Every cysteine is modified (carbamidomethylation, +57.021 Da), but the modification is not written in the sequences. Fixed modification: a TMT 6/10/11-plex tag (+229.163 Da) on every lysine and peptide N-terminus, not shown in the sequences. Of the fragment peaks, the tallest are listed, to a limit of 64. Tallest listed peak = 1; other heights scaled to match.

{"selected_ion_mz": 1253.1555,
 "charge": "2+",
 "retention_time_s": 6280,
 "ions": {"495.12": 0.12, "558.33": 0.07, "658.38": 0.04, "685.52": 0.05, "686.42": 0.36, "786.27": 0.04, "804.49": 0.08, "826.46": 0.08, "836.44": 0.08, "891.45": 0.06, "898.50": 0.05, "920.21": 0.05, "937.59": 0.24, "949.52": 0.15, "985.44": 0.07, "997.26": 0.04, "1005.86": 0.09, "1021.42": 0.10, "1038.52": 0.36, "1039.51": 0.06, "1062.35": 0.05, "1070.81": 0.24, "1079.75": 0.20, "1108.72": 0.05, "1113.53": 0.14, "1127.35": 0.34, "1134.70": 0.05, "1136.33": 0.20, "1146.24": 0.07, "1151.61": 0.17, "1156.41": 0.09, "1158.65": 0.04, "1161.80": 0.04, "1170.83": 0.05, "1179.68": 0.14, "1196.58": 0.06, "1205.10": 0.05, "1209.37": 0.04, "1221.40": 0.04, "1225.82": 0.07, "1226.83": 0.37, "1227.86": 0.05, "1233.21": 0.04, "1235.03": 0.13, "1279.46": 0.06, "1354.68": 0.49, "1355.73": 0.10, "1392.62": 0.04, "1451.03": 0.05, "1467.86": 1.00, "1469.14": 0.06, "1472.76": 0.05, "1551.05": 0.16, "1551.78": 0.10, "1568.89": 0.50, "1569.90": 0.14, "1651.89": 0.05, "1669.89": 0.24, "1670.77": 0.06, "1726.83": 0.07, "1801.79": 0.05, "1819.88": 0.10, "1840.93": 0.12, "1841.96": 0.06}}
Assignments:
495.12: y4
836.44: y8
937.59: y9
1038.52: y10
1151.61: y11
1392.62: y13
1819.88: y17
558.33: b3
686.42: b4
898.50: b6
985.44: b7
1113.53: b8
1226.83: b9
1354.68: b10
1467.86: b11
1568.89: b12
1669.89: b13
1726.83: b14
1840.93: b15
1021.42: y10-NH3
1134.70: y11-NH3
1551.78: b12-NH3
1651.89: b13-H2O
658.38: a4
1039.51: y10 13C
1227.86: b9 13C
1355.73: b10 13C
1569.90: b12 13C
1670.77: b13 13C
1841.96: b15 13C
Suggested sequence: TLNQPDSQLQLTTGNGLFLSE
Reliability: almost certain
Other contenders: -
Monoisotopic mass: 2504.2961 Da
Mass error: +0.1 ppm
From protein: Alpha-1-antitrypsin (SERPINA1, P01009)
Cleavage: one end was not made by the enzyme
Order not fixed by the main ion series: T1-N3, P5-D6, G16-L17, F18-E21

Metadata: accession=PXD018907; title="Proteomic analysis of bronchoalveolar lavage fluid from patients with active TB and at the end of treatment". Sampled organism(s): Homo sapiens. Recorded for this sample: material: bronchoalveolar lavage fluid supernatant; mixed groups: active TB pretreatment and end of treatment in one TMT set; extract: albumin and IgG depleted, C18 StageTip fractionated peptides; fraction: fraction 4. The proteins were cleaved with trypsin. Acquisition details: instrument Orbitrap Fusion Lumos, fragmentation CID. Fragment tolerance: 0.5 m/z.